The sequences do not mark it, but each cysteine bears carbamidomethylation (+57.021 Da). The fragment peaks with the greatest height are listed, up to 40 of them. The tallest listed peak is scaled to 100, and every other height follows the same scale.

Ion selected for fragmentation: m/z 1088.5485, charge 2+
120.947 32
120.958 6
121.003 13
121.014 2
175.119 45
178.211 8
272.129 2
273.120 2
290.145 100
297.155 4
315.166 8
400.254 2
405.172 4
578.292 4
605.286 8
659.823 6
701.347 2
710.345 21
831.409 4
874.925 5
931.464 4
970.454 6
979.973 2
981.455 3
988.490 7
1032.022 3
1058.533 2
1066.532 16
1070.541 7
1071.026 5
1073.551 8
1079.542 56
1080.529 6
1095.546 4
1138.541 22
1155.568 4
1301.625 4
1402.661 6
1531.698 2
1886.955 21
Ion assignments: 175.119 y1 +R, 290.145 y2 +D, 405.172 y3 +D, 605.286 y5 +SL, 1058.533 y9, 1155.568 y10 +P, 578.292 y10^2, 659.823 y11^2 +Y, 710.345 y12^2 +T, 831.409 y14^2 +LE, 874.925 y15^2 +S, 931.464 y16^2 +L, 988.490 y17^2 +N, 315.166 b3 +LSN, 1886.955 b17, 273.120 y2-NH3, 970.454 y8-NH3, 1138.541 y10-NH3, 1301.625 y11-NH3, 1402.661 y12-NH3, 701.347 y12-H2O^2, 1531.698 y13-NH3, 979.973 y17-NH3^2, 297.155 b3-H2O, 1079.542 precursor-H2O^2
Best hit: LSNLSLETYPAPRESLDDR
Match probability: 99%
Modifications: none
Formula: C93H150N26O34
Share of listed intensity explained: 75%
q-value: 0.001
Order taken from the database: L1-S2, L6-E7, A11-E14, S15-L16

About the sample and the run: Recorded for this sample: run type: standard; material: synthetic tryptic peptide pool. The instrument was Orbitrap Fusion ETD, and the fragmentation method was HCD. These are synthetic peptides, not a digest.